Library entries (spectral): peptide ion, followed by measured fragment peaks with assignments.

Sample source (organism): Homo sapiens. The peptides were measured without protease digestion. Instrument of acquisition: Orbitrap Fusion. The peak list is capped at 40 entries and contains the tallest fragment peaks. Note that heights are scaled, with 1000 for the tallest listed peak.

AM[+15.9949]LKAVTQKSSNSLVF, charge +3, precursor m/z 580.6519
| 120.080 | 99 | [immonium F]
| 129.102 | 52 |
| 138.055 | 25 |
| 166.086 | 141 | [y1]
| 173.128 | 14 |
| 173.485 | 97 |
| 202.053 | 16 |
| 219.080 | 40 | [b2]
| 242.186 | 11 | [internal LK]
| 265.155 | 48 | [y2]
| 400.259 | 11 |
| 454.907 | 12 |
| 467.298 | 18 | [b5-CH4SO]
| 486.598 | 18 |
| 492.602 | 61 |
| 492.646 | 10 |
| 531.297 | 20 | [b5]
| 630.363 | 39 | [b6]
| 664.338 | 19 |
| 716.390 | 16 |
| 719.621 | 11 |
| 724.401 | 30 |
| 729.887 | 24 | [b14-NH3²⁺]
| 731.410 | 24 | [b7]
| 773.937 | 15 |
| 846.435 | 16 |
| 859.470 | 34 | [b8]
| 876.498 | 17 |
| 1080.491 | 24 |
| 1144.635 | 14 |
| 1160.630 | 36 |
| 1344.681 | 40 |
| 1362.704 | 83 | [b13]
| 1374.604 | 20 |
| 1475.788 | 540 | [b14]
| 1557.833 | 68 | [b15-NH3]
| 1574.856 | 1000 | [b15]
How sure: 99%